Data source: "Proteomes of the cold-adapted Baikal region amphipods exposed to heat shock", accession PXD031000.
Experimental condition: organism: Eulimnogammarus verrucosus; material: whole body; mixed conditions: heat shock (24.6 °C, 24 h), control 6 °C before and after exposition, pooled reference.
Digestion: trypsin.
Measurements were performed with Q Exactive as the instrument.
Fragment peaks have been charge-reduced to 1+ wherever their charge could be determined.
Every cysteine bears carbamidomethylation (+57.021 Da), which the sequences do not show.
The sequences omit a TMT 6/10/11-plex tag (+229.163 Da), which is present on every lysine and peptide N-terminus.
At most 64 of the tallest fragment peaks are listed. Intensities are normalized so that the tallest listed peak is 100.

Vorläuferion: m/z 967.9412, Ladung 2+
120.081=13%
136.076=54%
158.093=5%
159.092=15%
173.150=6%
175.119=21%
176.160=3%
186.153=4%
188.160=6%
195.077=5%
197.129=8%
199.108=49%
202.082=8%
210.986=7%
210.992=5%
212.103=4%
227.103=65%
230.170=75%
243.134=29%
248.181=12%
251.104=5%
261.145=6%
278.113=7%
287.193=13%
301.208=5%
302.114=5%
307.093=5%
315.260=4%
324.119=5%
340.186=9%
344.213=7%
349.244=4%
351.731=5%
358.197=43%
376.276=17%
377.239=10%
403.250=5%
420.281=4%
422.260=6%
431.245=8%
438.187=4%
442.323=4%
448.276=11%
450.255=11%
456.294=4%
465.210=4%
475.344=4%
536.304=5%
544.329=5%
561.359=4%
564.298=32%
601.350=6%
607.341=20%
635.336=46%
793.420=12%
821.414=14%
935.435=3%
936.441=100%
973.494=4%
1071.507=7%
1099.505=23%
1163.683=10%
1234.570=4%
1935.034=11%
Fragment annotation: 261.145 is y2+, 358.197 is y3+, 287.193 is b1+, 450.255 is b2+, 564.298 is b3+, 635.336 is b4+, 821.414 is b5+, 936.441 is b6+, 1099.505 is b7+, 243.134 is y2-H2O+, 340.186 is y3-H2O+, 422.260 is a2+, 536.304 is a3+, 607.341 is a4+, 793.420 is a5+, 1071.507 is a7+, 199.108 is int PE-CO, 202.082 is int NS, 212.103 is int NP, 227.103 is int PE, 278.113 is int YN, 302.114 is int WD, 136.076 is imm. Y, 159.092 is imm. W, 230.170 is intact tag
Assignment: GYNAWDYYNSNPEL 0.99
Modifications: only the fixed ones
Chemical formula: C86[13C]4H120N19[15N]O28
Calculated mass: 1933.8685 Da
Precursor mass error: -0.4 ppm
Bond coverage: 9 of 13
Precursor neutral mass: 1933.868 Da
Termini: one end was not made by the enzyme
Order taken from the database: Y8-N11, E13-L14